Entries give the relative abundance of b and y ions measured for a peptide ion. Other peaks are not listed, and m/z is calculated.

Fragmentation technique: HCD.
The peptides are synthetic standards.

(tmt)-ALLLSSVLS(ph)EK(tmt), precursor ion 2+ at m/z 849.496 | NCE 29
(301.207,55) b1
(376.276,87) y1
(414.291,68) b2
(505.318,97) y2
(527.375,92) b3
(640.460,100) b4
(672.317,17) y3
(727.492,45) b5
(814.524,34) b6
(913.592,43) b7
(971.501,18) y6
(1026.676,26) b8
(1058.533,22) y7
(1284.701,12) y9

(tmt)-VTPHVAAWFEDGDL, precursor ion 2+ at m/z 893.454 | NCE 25
(247.129,2) y2
(304.150,1) y3
(329.239,6) b1
(419.177,4) y4
(430.286,14) b2
(453.274,80) b7++
(546.314,40) b8++
(548.220,9) y5
(619.848,39) b9++
(664.398,19) b4
(684.369,54) b10++
(695.288,20) y6
(741.883,61) b11++
(763.466,35) b5
(770.393,22) b12++
(827.907,100) b13++
(834.503,29) b6
(881.368,13) y7
(905.541,41) b7
(952.405,4) y8
(1023.442,4) y9
(1091.620,21) b8
(1122.510,2) y10
(1238.688,6) b9
(1356.622,3) y12
(1367.731,2) b10
(1457.670,1) y13

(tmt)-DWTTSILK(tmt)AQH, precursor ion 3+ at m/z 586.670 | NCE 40
(156.077,100) y1
(345.197,28) b1
(355.172,2) y3
(531.276,5) b2
(632.324,6) b3
(702.419,15) b8++
(712.430,5) y4
(733.372,6) b4
(737.937,8) b9++
(801.966,6) b10++
(820.404,12) b5
(825.514,4) y5
(933.488,4) b6
(1046.572,2) b7

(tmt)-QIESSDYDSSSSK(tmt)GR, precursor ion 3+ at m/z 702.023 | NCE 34
(175.119,5) y1
(232.140,1) y2
(295.203,1) y3++
(338.719,2) y4++
(358.229,17) b1
(382.235,3) y5++
(425.751,3) y6++
(469.267,100) y7++
(471.313,8) b2
(526.780,3) y8++
(600.355,9) b3
(608.312,59) y9++
(665.825,1) y10++
(687.387,5) b4
(709.341,3) y11++
(752.857,11) y12++
(763.462,1) y5
(774.419,3) b5
(817.379,8) y13++
(850.494,1) y6
(873.921,13) y14++
(889.446,28) b6
(936.965,2) b13++
(937.526,4) y7
(965.476,6) b14++
(1052.510,4) b7
(1167.537,16) b8